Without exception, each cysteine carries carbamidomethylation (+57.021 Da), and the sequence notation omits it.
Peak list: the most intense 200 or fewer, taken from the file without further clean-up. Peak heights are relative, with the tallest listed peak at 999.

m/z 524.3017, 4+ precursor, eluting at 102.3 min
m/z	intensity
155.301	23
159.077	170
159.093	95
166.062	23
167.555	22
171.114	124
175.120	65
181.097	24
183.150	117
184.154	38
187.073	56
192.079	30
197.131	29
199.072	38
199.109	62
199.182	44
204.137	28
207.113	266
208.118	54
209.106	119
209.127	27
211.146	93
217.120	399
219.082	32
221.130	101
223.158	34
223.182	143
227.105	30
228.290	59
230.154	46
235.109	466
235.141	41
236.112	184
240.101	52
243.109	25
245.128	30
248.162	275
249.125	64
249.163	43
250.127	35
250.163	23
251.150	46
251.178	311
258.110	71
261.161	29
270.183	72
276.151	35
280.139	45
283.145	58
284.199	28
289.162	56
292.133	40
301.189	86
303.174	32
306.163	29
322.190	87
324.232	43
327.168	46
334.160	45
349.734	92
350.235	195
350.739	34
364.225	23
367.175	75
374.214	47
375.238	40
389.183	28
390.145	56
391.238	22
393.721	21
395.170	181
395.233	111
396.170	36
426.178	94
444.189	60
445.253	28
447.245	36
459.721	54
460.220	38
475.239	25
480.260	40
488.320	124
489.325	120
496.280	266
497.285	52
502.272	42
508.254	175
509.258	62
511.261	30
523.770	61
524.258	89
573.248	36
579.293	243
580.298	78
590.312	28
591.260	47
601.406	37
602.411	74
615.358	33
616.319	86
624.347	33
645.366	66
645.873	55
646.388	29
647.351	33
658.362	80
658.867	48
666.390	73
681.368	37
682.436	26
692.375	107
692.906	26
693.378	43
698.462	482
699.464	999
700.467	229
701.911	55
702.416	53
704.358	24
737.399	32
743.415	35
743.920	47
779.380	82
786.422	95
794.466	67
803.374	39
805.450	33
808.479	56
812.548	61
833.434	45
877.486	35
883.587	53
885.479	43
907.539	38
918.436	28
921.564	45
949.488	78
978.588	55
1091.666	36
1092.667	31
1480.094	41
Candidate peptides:
1) DAAHLALLQRPELGITFTK [99%]
Formula: C95H156N26O27 | Calculated monoisotopic mass: 2093.1633 Da | Precursor mass error: +6.9 ppm | Order not fixed by the main ion series: D1-A2, Q9-E12, T18-K19
Assigned peaks:
- a2, 159.077
- b2, 187.073
- y2-H2O, 230.154
- b3-H2O, 240.101
- y2, 248.162
- y2 M+1, 249.163
- b3, 258.110
- int LGI, 284.199
- int AHL, 322.190
- a4, 367.175
- b4, 395.170
- y3, 395.233
- b4 M+1, 396.170
- a5, 480.260
- y4, 496.280
- y4 M+1, 497.285
- b5, 508.254
- b5 M+1, 509.258
- int QRPE, 511.261
- b6, 579.293
- b6 M+1, 580.298
- y11²⁺, 645.366
- y11²⁺ M+1, 645.873
- b12²⁺, 658.362
- b12²⁺ M+1, 658.867
- y6, 666.390
- b7, 692.375
- y12-H2O²⁺, 692.906
- b7 M+1, 693.378
- y12²⁺, 701.911
- y12²⁺ M+1, 702.416
- b14²⁺, 743.415
- b14²⁺ M+1, 743.920

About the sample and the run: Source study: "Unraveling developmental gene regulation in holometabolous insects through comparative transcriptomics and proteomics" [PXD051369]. Origin (species): Bombyx mori. Sample details: material: whole animal; time: egg, freshly laid (white); stage: egg. Protein cleavage by trypsin. Acquisition details: instrument Orbitrap Exploris 480, fragmentation HCD.